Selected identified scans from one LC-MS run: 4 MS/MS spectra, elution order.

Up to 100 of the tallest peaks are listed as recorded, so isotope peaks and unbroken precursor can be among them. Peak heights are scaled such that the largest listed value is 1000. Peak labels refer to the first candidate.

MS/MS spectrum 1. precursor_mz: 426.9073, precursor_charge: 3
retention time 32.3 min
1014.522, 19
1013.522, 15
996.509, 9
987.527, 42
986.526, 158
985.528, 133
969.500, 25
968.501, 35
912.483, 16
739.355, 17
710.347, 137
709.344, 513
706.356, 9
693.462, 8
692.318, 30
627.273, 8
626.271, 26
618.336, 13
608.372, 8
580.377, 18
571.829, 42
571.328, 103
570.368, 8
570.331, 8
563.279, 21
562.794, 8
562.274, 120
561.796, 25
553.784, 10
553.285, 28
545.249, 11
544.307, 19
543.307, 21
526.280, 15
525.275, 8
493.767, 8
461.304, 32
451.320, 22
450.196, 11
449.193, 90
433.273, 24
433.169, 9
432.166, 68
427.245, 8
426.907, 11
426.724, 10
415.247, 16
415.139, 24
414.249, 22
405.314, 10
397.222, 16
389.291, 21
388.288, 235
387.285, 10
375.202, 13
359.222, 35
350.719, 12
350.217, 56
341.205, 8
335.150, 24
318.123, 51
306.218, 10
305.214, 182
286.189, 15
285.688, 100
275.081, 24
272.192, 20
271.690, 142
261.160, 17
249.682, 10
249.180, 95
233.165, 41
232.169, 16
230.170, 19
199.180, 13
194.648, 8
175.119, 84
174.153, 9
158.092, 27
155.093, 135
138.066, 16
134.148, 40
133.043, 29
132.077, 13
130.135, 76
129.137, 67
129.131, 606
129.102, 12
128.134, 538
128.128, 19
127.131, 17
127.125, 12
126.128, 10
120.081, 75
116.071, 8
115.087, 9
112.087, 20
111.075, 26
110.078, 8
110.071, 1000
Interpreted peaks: 175.119 -> y1, 335.150 -> y2, 449.193 -> y3, 562.274 -> y4, 709.344 -> y5, 571.328 -> y6^2, 570.368 -> b2, 285.688 -> b2^2, 359.222 -> b3^2, 158.092 -> y1-NH3, 318.123 -> y2-NH3, 432.166 -> y3-NH3, 545.249 -> y4-NH3, 692.318 -> y5-NH3, 350.217 -> b3-H2O^2, 426.907 -> precursor^3, 233.165 -> internal FI-CO, 261.160 -> internal FI, 275.081 -> internal NC[Carbamidomethyl], 375.202 -> internal FIN, 580.377 -> internal K[TMTpro]F, 693.462 -> internal K[TMTpro]FI, 110.071 -> H immonium, 112.087 -> R-NH3 immonium, 120.081 -> F immonium, 133.043 -> C(cam) immonium, 305.214 -> tag ion, 126.128 -> reporter, 127.125 -> reporter, 127.131 -> reporter, 128.128 -> reporter, 128.134 -> reporter, 129.131 -> reporter, 129.137 -> reporter, 130.135 -> reporter, 134.148 -> reporter, 111.075 -> H immonium 13C, 286.189 -> b2^2 13C, 306.218 -> tag ion 13C, 350.719 -> b3-H2O^2 13C, 427.245 -> precursor^3 13C, 433.169 -> y3-NH3 13C, 450.196 -> y3 13C, 563.279 -> y4 13C, 571.829 -> y6^2 13C, 710.347 -> y5 13C
Sequences that fit:
1) HK[TMTpro]FINC[Carbamidomethyl]R (0.99)
Cleavages seen: 6 of 6
Organism: Mus musculus
Order taken from the database: none

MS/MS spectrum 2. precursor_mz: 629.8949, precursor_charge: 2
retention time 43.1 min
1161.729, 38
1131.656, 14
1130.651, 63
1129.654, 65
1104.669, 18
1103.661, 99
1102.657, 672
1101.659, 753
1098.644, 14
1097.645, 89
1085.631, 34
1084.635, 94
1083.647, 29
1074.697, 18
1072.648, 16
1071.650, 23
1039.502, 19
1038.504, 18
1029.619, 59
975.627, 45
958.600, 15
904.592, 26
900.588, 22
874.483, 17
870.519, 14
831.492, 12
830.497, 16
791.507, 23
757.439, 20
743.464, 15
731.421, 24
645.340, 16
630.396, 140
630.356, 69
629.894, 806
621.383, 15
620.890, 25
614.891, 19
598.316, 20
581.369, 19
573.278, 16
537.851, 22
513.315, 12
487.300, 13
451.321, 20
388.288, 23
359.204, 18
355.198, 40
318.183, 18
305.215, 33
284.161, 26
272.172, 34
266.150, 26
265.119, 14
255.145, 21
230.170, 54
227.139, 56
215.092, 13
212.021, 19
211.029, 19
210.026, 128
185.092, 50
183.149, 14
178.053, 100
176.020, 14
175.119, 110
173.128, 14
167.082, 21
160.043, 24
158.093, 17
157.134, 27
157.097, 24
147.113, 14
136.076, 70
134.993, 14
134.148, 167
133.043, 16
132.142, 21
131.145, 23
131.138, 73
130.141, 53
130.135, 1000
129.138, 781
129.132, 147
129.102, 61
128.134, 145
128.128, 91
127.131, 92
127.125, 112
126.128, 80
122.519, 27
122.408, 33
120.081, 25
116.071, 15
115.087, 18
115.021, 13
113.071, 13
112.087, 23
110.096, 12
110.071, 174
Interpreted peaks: 175.119 -> y1, 272.172 -> y2, 359.204 -> y3, 791.507 -> y4, 904.592 -> y5, 975.627 -> y6, 1074.697 -> y7, 537.851 -> y7^2, 1161.729 -> y8, 581.369 -> y8^2, 185.092 -> b2, 284.161 -> b3, 355.198 -> b4, 900.588 -> b6, 158.093 -> y1-NH3, 255.145 -> y2-NH3, 958.600 -> y6-NH3, 167.082 -> b2-H2O, 266.150 -> b3-H2O, 157.097 -> a2, 620.890 -> precursor-H2O^2, 621.383 -> precursor-NH3^2, 629.894 -> precursor^2, 112.087 -> R-NH3 immonium, 305.215 -> tag ion, 126.128 -> reporter, 127.125 -> reporter, 127.131 -> reporter, 128.128 -> reporter, 128.134 -> reporter, 129.132 -> reporter, 129.138 -> reporter, 130.135 -> reporter, 130.141 -> reporter, 131.138 -> reporter, 131.145 -> reporter, 132.142 -> reporter, 134.148 -> reporter, 630.396 -> precursor^2 13C
Sequences that fit:
1) PSVALK[TMTpro]SPR (0.99)
Cleavages seen: 8 of 8
Organism: Mus musculus
Order taken from the database: none

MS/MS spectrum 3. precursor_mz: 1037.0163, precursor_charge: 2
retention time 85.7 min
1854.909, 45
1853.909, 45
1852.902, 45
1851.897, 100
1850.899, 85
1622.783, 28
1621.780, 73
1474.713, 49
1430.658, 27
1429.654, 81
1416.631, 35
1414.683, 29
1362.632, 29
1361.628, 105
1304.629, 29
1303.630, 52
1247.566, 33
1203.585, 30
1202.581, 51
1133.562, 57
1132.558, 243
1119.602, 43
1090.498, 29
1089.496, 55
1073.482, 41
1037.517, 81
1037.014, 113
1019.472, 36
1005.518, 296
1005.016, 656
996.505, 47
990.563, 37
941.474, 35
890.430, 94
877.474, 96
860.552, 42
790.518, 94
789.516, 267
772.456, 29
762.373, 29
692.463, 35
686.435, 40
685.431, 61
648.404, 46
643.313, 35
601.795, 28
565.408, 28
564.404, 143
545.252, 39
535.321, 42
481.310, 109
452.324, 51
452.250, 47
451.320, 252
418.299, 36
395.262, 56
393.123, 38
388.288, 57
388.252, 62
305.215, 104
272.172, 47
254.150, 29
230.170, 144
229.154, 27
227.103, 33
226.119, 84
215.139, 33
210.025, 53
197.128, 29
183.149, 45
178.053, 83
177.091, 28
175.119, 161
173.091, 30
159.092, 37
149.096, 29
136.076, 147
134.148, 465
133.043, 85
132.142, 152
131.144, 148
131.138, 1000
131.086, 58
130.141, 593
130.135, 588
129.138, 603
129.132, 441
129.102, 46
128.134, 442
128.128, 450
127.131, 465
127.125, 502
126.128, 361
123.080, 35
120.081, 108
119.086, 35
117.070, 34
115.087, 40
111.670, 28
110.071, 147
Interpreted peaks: 175.119 -> y1, 762.373 -> y5, 890.430 -> y6, 1019.472 -> y7, 1132.558 -> y8, 1361.628 -> y10, 1474.713 -> y11, 1621.780 -> y12, 452.250 -> b1, 941.474 -> b5, 535.321 -> b2-CH4SO, 648.404 -> b3-CH4SO, 877.474 -> b5-CH4SO, 990.563 -> b6-CH4SO, 1119.602 -> b7-CH4SO, 1005.016 -> precursor-CH4SO^2, 1037.014 -> precursor^2, 120.081 -> F immonium, 133.043 -> C(cam) immonium, 159.092 -> W immonium, 305.215 -> tag ion, 126.128 -> reporter, 127.125 -> reporter, 127.131 -> reporter, 128.128 -> reporter, 128.134 -> reporter, 129.132 -> reporter, 129.138 -> reporter, 130.135 -> reporter, 130.141 -> reporter, 131.138 -> reporter, 131.144 -> reporter, 132.142 -> reporter, 134.148 -> reporter, 1005.518 -> precursor-CH4SO^2 13C, 1037.517 -> precursor^2 13C, 1133.562 -> y8 13C, 1362.632 -> y10 13C, 1622.783 -> y12 13C
Sequences that fit:
1) [TMTpro]-M[Oxidation]FINDLEQC[Carbamidomethyl]QWIR (0.99)
Cleavages seen: 8 of 12
Organism: Mus musculus
Cleavage: one end was not made by the enzyme
Order taken from the database: N4-D5, C9-I12

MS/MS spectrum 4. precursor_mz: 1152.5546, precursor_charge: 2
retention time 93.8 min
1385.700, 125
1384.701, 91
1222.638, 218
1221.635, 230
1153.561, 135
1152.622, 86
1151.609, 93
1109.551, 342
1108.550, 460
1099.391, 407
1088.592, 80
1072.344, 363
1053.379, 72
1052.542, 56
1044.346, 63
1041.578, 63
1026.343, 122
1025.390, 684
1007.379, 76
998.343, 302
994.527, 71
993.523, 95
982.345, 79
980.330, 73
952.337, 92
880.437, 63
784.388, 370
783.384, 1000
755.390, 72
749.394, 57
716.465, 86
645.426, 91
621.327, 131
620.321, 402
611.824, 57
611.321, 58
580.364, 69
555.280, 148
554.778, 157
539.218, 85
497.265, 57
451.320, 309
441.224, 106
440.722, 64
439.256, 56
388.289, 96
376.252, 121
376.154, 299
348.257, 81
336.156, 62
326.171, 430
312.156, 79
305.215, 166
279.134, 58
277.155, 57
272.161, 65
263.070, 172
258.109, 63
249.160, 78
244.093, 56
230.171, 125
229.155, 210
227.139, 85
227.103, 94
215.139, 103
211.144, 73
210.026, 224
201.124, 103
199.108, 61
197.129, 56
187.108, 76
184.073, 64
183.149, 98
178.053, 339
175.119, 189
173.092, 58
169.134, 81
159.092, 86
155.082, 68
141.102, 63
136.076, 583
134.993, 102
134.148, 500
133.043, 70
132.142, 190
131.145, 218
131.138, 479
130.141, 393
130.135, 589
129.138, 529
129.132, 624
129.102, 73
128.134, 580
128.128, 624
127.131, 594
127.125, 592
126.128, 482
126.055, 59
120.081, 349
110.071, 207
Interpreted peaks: 376.252 -> b1, 620.321 -> b3, 783.384 -> b4, 880.437 -> b5, 993.523 -> b6, 1108.550 -> b7, 1221.635 -> b8, 1384.701 -> b9, 348.257 -> a1, 755.390 -> a4, 326.171 -> internal PID, 376.154 -> internal DYP, 439.256 -> internal PIDL, 539.218 -> internal YLM[Oxidation]D, 136.076 -> Y immonium, 305.215 -> tag ion, 126.128 -> reporter, 127.125 -> reporter, 127.131 -> reporter, 128.128 -> reporter, 128.134 -> reporter, 129.132 -> reporter, 129.138 -> reporter, 130.135 -> reporter, 130.141 -> reporter, 131.138 -> reporter, 131.145 -> reporter, 132.142 -> reporter, 134.148 -> reporter, 621.327 -> b3 13C, 784.388 -> b4 13C, 994.527 -> b6 13C, 1109.551 -> b7 13C, 1222.638 -> b8 13C, 1385.700 -> b9 13C
Sequences that fit:
1) [TMTpro]-AEDYPIDLYYLM[Oxidation]DLSY (0.99)
Cleavages seen: 8 of 15
Organism: Mus musculus
Cleavage: one end was not made by the enzyme
Order taken from the database: E2-D3, Y10-Y16

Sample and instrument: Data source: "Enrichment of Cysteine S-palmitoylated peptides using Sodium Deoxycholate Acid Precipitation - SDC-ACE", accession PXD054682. The study's record names Acyrthosiphon pisum and Mus musculus. Sample details: material: tissue membrane protein fraction (pooled TMT mix of six tissues); tmt channels: kidney, heart, brain, liver, brown adipose tissue, white adipose tissue (2 replicates each), tissue mixture; extract: SDC-ACE enriched de-palmitoylated peptides; method: TMTpro labelling, high pH RP fractionation, Orbitrap Exploris 480, HCD; fraction: high pH fraction 05. Protein digestion was performed with trypsin. MS2 fragmentation method: HCD.